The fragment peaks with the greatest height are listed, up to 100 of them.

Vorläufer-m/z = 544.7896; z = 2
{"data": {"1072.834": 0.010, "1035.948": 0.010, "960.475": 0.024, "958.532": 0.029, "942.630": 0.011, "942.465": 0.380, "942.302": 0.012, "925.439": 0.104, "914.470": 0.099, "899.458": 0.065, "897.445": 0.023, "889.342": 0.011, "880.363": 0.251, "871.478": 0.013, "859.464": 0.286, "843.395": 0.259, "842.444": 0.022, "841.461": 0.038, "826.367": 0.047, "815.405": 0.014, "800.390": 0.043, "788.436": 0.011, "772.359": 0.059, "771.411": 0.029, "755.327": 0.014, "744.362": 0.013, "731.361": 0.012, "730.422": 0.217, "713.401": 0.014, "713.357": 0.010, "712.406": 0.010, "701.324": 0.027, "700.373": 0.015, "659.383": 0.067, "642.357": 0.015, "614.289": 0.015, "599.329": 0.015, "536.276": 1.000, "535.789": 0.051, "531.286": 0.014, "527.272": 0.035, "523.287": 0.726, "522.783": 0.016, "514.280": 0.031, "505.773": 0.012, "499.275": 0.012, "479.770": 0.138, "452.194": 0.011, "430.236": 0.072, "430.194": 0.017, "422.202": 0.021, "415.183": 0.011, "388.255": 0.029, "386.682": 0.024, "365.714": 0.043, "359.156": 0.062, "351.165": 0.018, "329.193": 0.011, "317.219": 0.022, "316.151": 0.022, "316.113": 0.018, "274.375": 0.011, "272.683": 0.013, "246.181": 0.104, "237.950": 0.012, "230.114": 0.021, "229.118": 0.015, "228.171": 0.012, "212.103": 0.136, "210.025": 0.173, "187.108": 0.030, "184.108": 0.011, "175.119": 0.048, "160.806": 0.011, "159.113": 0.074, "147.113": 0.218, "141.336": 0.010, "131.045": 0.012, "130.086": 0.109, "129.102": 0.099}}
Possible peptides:
1. [Carbamyl]-SVEADRAAVK (90%)
Modifications: carbamylation on the N-terminus
Formula: C44H77N15O17
Matched intensity: 68%
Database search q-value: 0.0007
Protein match: Methyl-accepting transducer domain-containing protein (cbdbA728, A0A916P4J0)
Observed mass: 1087.565 Da
Stretches of unproven order: none
Ions assigned: p-NH3²⁺ 536.276 | b9 942.465 | y8 859.464 | b8 843.395 | y1 147.113 | y7 730.422 | y9²⁺ 479.770 | b2-H2O 212.103 | y1-NH3 130.086 | b9-NH3 925.439 | y2 246.181 | y1-H2O 129.102 | a9 914.470 | y8²⁺ 430.236 | y6 659.383 | b3 359.156 | b7 772.359 | p-H2O²⁺ 535.789 | b8-NH3 826.367 | y7²⁺ 365.714 | y8-H2O 841.461 | y4 388.255 | y9 958.532 | b6 701.324 | b7²⁺ 386.682 | y8-NH3 842.444 | y3 317.219 | b8²⁺ 422.202 | b2 230.114 | b6²⁺ 351.165 | int(EAD) 316.113 | b4 430.194 | int(VE) 229.118 | y6-NH3 642.357 | y7-NH3 713.401 | a8 815.405 | b7-NH3 755.327 | a7 744.362 | y5²⁺ 272.683 | b1 131.045 | y2-H2O 228.171 | int(VEAD) 415.183 | y7-H2O 712.406

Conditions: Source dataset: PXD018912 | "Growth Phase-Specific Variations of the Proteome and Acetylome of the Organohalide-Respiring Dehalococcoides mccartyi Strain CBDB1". Organism of origin: Dehalococcoides mccartyi CBDB1. Conditions of this sample: strain: CBDB1; material: cells; medium: carbonate-buffered synthetic medium with acetate, hydrogen and 1,2,3-trichlorobenzene. Digestion enzyme: trypsin.